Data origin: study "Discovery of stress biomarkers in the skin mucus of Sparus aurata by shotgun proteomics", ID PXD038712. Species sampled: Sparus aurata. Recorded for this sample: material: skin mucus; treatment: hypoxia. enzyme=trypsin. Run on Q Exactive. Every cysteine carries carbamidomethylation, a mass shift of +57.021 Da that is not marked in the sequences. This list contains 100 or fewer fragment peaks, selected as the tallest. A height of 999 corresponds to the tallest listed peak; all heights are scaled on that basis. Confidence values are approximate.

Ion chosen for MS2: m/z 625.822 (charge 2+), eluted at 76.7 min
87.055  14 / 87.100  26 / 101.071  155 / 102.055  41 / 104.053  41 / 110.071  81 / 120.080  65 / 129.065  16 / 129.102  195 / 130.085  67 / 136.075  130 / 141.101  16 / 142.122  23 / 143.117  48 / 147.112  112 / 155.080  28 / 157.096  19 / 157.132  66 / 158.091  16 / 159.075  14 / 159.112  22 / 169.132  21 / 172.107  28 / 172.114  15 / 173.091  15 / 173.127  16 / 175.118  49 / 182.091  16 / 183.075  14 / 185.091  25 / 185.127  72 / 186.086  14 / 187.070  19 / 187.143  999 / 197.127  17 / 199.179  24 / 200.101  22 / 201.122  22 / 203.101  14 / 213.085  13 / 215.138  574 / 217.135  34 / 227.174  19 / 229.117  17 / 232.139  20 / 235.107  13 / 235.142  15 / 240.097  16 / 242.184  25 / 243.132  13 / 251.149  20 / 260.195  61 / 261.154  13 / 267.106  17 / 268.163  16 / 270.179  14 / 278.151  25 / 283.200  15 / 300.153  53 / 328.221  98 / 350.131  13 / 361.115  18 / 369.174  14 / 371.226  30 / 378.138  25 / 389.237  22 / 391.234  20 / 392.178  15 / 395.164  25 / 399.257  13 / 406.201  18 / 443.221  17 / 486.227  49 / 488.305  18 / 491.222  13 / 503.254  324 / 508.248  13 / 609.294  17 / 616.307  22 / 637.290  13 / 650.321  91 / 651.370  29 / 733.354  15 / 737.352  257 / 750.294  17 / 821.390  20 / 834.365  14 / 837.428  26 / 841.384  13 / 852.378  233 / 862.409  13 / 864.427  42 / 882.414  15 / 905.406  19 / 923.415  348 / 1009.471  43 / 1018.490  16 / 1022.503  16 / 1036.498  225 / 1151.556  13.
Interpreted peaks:
y1 +R: 175.12
y2 +G: 232.14
y4 +SS: 406.20
y5 +P: 503.25
y6 +F: 650.32
y7 +S: 737.35
y8 +D: 852.38
y9 +A: 923.42
y10 +L: 1036.50
b2 +TL: 215.14
b3 +L: 328.22
b4 +A: 399.26
y1-NH3: 158.09
y5-NH3: 486.23
y8-H2O: 834.37
y9-H2O: 905.41
y10-H2O: 1018.49
b2-H2O: 197.13
a2: 187.14
int(PS-CO): 157.10
int(LA-CO): 157.13
int(AD-CO): 159.08
int(PS): 185.09
int(LA): 185.13
int(AD): 187.07
int(LL-CO): 199.18
int(LL): 227.17
int(SF): 235.11
int(LAD): 300.15
int(DSF): 350.13
imm(F): 120.08
Candidates:
1. TLLADSFPSSGR, 99%
Bond coverage: 9 of 11 | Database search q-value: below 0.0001 | Source protein: Talin 1 (TLN1, A0A671YKR0) | Protein positions: 1228-1239 | Protein's organism: Sparus aurata | Precursor neutral mass: 1249.629 Da
Likely interfering peptide: TLQEHLEGQGEYVELK (3+, m/z 624.98): y1 147.11, y2 260.20, y3 389.24, y4 488.31, b5 609.29, y5 651.37, y7 837.43, y9 1022.50, y10 1151.56